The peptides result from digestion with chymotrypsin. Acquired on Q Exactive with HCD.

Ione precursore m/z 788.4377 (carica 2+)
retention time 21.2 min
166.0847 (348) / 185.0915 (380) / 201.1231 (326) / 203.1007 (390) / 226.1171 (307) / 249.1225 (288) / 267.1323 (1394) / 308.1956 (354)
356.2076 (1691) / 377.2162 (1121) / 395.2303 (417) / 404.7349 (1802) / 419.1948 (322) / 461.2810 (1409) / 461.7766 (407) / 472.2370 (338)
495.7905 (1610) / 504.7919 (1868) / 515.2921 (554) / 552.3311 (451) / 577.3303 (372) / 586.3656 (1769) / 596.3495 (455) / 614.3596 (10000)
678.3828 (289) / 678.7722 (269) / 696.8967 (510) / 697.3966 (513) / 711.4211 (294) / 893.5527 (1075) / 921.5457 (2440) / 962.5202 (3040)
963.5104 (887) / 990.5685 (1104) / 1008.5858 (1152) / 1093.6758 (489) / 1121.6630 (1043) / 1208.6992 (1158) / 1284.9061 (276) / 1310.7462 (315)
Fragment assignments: 166.0847 [y1+]; 267.1323 [y2+]; 962.5202 [y9+]; 515.2921 [b5+]; 614.3596 [b6+]; 711.4211 [b7+]; 356.2076 [b7++]; 404.7349 [b8++]; 921.5457 [b9+]; 461.2810 [b9++]; 1008.5858 [b10+]; 504.7919 [b10++]; 1121.6630 [b11+]; 1208.6992 [b12+]; 249.1225 [y2-H2O+]; 596.3495 [b6-H2O+]; 990.5685 [b10-H2O+]; 495.7905 [b10-H2O++]; 552.3311 [b11-H2O++]; 696.8967 [b14-H2O++]; 697.3966 [b14-NH3++]; 586.3656 [a6+]; 893.5527 [a9+]; 1093.6758 [a11+]; 185.0915 [int TT-H2O]; 201.1231 [int IS]; 203.1007 [int TT]; 308.1956 [int PPI]; 395.2303 [int PPIS]
Sequence: TSRAVVPPISLSTTF
ID confidence: confident
Modified residues: none; Chemical formula: C71H118N18O22; Calculated monoisotopic mass: 1574.8668 Da; Precursor error: -3.8 ppm; Intensity explained: 89%; Bond coverage: 10 of 14; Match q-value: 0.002; Neutral mass: 1574.861 Da